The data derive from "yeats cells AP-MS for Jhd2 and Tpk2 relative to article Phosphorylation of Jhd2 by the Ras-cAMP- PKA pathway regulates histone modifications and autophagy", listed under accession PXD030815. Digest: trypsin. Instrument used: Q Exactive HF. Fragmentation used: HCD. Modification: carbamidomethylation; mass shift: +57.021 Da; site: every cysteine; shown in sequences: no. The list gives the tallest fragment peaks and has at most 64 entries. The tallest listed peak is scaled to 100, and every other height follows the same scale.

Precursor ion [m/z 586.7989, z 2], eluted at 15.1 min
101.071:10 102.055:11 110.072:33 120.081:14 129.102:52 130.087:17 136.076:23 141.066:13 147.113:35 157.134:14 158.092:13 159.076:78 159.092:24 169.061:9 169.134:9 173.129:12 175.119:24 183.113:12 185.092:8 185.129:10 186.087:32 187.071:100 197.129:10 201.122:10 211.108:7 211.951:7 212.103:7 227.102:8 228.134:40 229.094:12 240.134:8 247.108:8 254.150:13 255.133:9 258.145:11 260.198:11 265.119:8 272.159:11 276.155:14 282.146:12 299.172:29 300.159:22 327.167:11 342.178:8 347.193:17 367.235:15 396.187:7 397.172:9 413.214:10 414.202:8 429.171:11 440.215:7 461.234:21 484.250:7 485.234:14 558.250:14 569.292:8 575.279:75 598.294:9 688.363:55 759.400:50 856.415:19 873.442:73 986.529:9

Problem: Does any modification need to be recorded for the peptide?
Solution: No, nothing to report.

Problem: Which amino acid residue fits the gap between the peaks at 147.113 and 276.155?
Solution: Gap of 129.042 observed, consistent with residue mass 129.043 for glutamate (E).

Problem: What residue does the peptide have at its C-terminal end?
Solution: That is lysine (K).

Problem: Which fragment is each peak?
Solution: 147.11 -> y1, 276.16 -> y2, 347.19 -> y3, 461.23 -> y4, 575.28 -> y5, 688.36 -> y6, 759.40 -> y7, 873.44 -> y8, 986.53 -> y9, 187.07 -> b2, 300.16 -> b3, 414.20 -> b4, 485.23 -> b5, 129.10 -> y1-H2O, 130.09 -> y1-NH3, 258.15 -> y2-H2O, 558.25 -> y5-NH3, 856.42 -> y8-NH3, 169.06 -> b2-H2O, 282.15 -> b3-H2O, 396.19 -> b4-H2O, 397.17 -> b4-NH3, 159.08 -> a2, 272.16 -> a3, 157.13 -> internal-AL-CO, 158.09 -> internal-NA-CO, 185.13 -> internal-AL, 186.09 -> internal-NA, 228.13 -> internal-LN, 229.09 -> internal-NN, 299.17 -> internal-ALN, 342.18 -> internal-INN, 413.21 -> internal-NAIN, 429.17 -> internal-NNAE, 102.06 -> Imm-E

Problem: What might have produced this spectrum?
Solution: DALNAINNAEK (very strong)

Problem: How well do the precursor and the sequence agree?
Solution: Theoretical m/z = 586.7989, thus error = -0.1 ppm.